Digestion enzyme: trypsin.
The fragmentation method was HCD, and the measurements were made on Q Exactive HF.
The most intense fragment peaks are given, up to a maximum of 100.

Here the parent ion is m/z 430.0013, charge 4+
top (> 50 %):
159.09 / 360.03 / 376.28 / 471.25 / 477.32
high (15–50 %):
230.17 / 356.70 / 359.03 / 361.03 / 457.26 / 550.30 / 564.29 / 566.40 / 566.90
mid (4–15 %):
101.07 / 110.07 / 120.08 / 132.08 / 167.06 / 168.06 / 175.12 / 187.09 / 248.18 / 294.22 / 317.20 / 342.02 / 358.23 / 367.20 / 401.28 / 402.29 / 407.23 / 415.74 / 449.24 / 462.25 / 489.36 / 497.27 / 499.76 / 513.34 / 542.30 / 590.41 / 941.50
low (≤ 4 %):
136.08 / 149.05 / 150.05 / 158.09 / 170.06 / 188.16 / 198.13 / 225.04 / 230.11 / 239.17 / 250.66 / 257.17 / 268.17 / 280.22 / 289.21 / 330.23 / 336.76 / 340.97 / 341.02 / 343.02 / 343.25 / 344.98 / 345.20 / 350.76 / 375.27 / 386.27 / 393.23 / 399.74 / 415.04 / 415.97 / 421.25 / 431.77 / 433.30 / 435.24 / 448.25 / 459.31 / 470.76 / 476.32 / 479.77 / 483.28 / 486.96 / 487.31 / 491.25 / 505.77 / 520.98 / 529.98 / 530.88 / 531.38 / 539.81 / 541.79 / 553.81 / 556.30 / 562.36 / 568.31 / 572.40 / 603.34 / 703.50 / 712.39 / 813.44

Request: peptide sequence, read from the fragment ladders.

Precursor m/z 430.0013, charge 4+, neutral mass 1715.976 Da.

The y ladder begins at 19.018 (water plus a proton) and is read from the C-terminus:
y1 376.28: +357.26 = K(+229.16)
y2 477.32: +101.04 = T
y3 590.41: +113.09 = L/I
Beyond the last y ion, up to the whole peptide (MH+): 1126.57 = a stretch that the mass alone does not identify

b series, N-terminal end first, starting from the mass of a proton (1.007):
b1 386.27: +385.26 = R with the terminal +229.16
b? 712.39: +326.12 = a gap consistent with Y + Y
b? 813.44: +101.05 = T
b? 941.50: +128.06 = Q

From b 941.50, y 590.41 and the neutral mass: 186.08 = W

Together the steps give [TMT6plex]-R[326.12]TQWLTK[TMT6plex], with each open stretch written as its mass. L is written for L/I.

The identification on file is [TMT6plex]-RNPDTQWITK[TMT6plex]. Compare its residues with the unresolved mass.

Gap 326.12 -> NPD (326.123)
Peptide mass: 1715.972 Da (calculated).

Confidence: near certain
Assigned peaks: 477.32 [y(2)]; 159.09 [imm. W]; 471.25 [b(6)++]; 376.28 [y(1)]; 230.17 [tag ion]; 564.29 [b(7)++]; 356.70 [b(4)++]; 941.50 [b(6)]; 590.41 [y(3)]; 407.23 [b(5)++]; 462.25 [b(6)-H2O++]; 101.07 [imm. Q]; 572.40 [y(3)-H2O]; 483.28 [b(2)-NH3]; 239.17 [y(2)++]; 250.66 [b(2)++]; 459.31 [y(2)-H2O]; 712.39 [b(4)]; 813.44 [b(5)]; 386.27 [b(1)]; 230.11 [int(TQ)]